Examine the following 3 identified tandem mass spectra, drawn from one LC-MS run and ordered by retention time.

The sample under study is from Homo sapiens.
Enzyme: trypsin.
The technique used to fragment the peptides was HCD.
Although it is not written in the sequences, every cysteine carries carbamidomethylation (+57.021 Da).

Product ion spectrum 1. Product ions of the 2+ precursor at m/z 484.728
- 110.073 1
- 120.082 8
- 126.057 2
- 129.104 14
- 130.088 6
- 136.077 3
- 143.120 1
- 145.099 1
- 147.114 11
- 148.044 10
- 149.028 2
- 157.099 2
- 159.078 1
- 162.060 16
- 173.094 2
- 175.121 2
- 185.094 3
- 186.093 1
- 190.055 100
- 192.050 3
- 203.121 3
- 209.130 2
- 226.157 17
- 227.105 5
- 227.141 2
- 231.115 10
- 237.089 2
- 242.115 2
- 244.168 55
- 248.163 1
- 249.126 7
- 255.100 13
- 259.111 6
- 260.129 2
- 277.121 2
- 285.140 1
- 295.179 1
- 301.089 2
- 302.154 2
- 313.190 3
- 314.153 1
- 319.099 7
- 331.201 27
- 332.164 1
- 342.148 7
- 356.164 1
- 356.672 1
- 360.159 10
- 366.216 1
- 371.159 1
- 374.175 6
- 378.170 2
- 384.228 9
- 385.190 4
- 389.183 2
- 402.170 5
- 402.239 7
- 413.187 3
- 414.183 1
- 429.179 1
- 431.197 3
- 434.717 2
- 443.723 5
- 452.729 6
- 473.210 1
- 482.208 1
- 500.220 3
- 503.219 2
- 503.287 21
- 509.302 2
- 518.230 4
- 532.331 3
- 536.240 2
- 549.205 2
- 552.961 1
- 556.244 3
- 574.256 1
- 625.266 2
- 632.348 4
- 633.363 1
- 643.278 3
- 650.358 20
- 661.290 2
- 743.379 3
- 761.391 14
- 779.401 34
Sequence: [Acetyl]-M[Oxidation]EFTASPK, probability 0.99
Molecular formula: C42H65N9O15S
Peak assignments: immonium F = 120.082, y1-H2O = 129.104, y1-NH3 = 130.088, internal TA-CO = 145.099, y1 = 147.114, internal SP-CO = 157.099, internal AS = 159.078, a1 = 162.060, internal TA = 173.094, internal SP = 185.094, b1 = 190.055, y2-H2O = 226.157, y2-NH3 = 227.141, internal FT-H2O = 231.115, internal TAS-H2O = 242.115, y2 = 244.168, internal FT = 249.126, b2-CH4SO = 255.100, internal EF-H2O = 259.111, internal TAS = 260.129, internal EF = 277.121, b2-H2O = 301.089, y3-H2O = 313.190, b2 = 319.099, y3 = 331.201, internal EFT-H2O = 360.159, internal EFT = 378.170, y4-H2O = 384.228, b3-CH4SO = 402.170, y4 = 402.239, precursor-CH4SO++ = 452.729, b4-CH4SO = 503.219, y5 = 503.287, b4-H2O = 549.205, b5-CH4SO = 574.256, y6-H2O = 632.348, y6 = 650.358, b6-CH4SO = 661.290, y7-H2O = 761.391, y7 = 779.401

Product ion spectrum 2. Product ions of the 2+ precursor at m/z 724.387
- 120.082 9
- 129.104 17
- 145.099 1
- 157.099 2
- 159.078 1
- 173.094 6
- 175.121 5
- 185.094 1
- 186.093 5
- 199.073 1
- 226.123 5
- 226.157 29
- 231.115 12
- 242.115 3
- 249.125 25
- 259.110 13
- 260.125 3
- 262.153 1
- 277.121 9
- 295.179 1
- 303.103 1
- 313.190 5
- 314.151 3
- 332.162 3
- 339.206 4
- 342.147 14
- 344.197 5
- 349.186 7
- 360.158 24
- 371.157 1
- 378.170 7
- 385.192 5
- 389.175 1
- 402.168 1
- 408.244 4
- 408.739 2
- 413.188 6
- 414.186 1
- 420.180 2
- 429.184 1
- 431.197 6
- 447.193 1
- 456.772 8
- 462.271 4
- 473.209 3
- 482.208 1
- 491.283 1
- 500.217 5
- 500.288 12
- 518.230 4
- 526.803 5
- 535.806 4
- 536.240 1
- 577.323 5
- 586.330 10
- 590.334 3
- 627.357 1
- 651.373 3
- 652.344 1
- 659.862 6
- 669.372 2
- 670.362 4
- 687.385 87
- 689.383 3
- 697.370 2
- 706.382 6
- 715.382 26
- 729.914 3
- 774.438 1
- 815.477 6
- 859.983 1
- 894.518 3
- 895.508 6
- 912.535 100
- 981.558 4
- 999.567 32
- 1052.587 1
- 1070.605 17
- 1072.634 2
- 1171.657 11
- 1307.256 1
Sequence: EFTASPKPQLSSR, probability 0.99
Molecular formula: C63H102N18O21
Peak assignments: immonium F = 120.082, internal TA-CO = 145.099, internal SP-CO = 157.099, internal AS = 159.078, internal TA = 173.094, y1 = 175.121, internal SP = 185.094, internal PK = 226.157, internal TAS-H2O = 242.115, a2 = 249.125, b2-H2O = 259.110, internal TAS = 260.125, y2 = 262.153, b2 = 277.121, internal SPK-H2O = 295.179, internal SPK = 313.190, y3-NH3 = 332.162, internal PQL = 339.206, y6++ = 344.197, y3 = 349.186, b3-H2O = 360.158, b3 = 378.170, y7++ = 408.244, b4-H2O = 431.197, y8++ = 456.772, y4 = 462.271, y9-H2O++ = 491.283, y9++ = 500.288, b5-H2O = 518.230, y10-H2O++ = 526.803, y10++ = 535.806, b5 = 536.240, y11-H2O++ = 577.323, y11++ = 586.330, y5 = 590.334, y12++ = 659.862, y6-H2O = 669.372, y6-NH3 = 670.362, y6 = 687.385, precursor-H2O++ = 715.382, y7 = 815.477, y8-H2O = 894.518, y8-NH3 = 895.508, y8 = 912.535, y9-H2O = 981.558, y9 = 999.567, y10-H2O = 1052.587, y10 = 1070.605, y11 = 1171.657

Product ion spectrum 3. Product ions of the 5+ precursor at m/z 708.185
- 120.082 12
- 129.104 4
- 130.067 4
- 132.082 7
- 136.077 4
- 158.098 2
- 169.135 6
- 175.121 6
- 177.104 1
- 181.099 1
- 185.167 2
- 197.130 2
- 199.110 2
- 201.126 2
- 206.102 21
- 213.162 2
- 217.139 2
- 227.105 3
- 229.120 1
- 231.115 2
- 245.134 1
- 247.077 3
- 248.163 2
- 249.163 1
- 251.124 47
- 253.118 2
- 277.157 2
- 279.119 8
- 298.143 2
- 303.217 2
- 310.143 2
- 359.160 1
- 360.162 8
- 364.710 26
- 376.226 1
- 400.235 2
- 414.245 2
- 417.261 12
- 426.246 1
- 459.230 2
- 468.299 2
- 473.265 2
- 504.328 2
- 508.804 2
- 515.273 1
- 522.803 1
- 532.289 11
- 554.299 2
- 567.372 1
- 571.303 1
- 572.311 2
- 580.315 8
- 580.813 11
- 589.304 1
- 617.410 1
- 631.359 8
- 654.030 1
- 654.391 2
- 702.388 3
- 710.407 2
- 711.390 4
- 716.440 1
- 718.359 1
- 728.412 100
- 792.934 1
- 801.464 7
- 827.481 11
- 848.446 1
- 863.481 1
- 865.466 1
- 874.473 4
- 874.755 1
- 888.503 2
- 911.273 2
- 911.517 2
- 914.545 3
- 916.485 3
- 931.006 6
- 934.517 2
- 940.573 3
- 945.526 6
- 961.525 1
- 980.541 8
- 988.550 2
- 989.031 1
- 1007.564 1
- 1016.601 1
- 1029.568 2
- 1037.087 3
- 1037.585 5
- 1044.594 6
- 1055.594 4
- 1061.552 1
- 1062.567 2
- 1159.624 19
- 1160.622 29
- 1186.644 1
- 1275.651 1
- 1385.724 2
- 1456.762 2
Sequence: MFPTIRVSFSGVDPEAKYIVLMDIVPVDNKR, probability 0.90
Molecular formula: C161H258N40O45S2
Peak assignments: immonium F = 120.082, immonium Y = 136.077, internal VP-CO = 169.135, y1 = 175.121, internal PT-H2O = 181.099, internal IV-CO = 185.167, internal VP = 197.130, internal PT = 199.110, internal DI-CO = 201.126, internal IV = 213.162, internal LM-CO = 217.139, internal PE = 227.105, internal DI = 229.120, internal LM = 245.134, internal MD = 247.077, internal YI-CO = 249.163, a2 = 251.124, internal YI = 277.157, b2 = 279.119, internal PEA = 298.143, y2 = 303.217, internal SGVD = 359.160, internal LMD = 360.162, y6++ = 364.710, internal YIV = 376.226, y3-NH3 = 400.235, y7++ = 414.245, y3 = 417.261, internal VLMD = 459.230, internal PTIR = 468.299, y4 = 532.289, internal PVDNK = 554.299, internal PEAKY = 589.304, y5 = 631.359, internal PEAKYI = 702.388, y6-H2O = 710.407, y6-NH3 = 711.390, y6 = 728.412, y7 = 827.481, y8 = 940.573, y9-H2O = 1037.585, y9 = 1055.594, y10 = 1186.644